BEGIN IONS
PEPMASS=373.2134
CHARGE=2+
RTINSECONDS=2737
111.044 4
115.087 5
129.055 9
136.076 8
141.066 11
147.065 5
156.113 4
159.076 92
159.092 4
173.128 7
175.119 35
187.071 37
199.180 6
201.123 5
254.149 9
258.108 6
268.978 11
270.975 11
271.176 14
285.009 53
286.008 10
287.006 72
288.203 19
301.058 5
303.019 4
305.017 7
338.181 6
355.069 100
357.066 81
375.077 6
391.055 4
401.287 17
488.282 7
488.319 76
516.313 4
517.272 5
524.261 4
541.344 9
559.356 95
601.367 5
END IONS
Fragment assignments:
* 559.356 = y5
* 159.076 = a2
* 488.319 = y4
* 187.071 = b2
* 175.119 = y1
* 288.203 = y2
* 401.287 = y3
* 271.176 = y2-NH3
* 541.344 = y5-H2O
* 173.128 = int(SL-CO)
* 258.108 = b3
* 201.123 = int(SL)
Candidate peptides:
1. DAASLIR	98%
PTMs: none | Formula: C31H56N10O11 | Calculated mass: 744.4130 Da | Intensity explained: 47% | Bonds covered: 5 of 6 | Observed mass: 744.412 Da

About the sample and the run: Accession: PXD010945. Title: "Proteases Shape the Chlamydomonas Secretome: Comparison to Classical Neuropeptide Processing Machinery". The sample was sourced from Chlamydomonas reinhardtii. Sample conditions: material: soluble secretome of mating gametes; extract: SDS-PAGE gel slice, tryptic digest. The protease used was trypsin. Data acquired on Orbitrap Fusion.